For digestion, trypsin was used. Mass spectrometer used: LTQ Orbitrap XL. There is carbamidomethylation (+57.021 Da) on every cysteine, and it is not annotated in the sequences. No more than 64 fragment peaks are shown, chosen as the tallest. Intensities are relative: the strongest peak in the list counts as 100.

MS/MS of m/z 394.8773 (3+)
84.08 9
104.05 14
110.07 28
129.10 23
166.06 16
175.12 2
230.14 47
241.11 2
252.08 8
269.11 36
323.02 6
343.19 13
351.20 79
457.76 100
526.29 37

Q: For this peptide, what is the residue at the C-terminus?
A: It is arginine (R).

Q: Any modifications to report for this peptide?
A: Modifications to report: none.

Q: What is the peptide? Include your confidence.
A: MHKTPEQRR [near certain]

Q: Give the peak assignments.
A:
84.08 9 imm(K-NH3)
104.05 14 imm(M)
110.07 28 imm(H)
129.10 23 ?
166.06 16 ?
175.12 2 y1
230.14 47 y3^2
241.11 2 a2
252.08 8 ?
269.11 36 b2
323.02 6 ?
343.19 13 y5^2
351.20 79 y8^3
457.76 100 y7^2
526.29 37 y8^2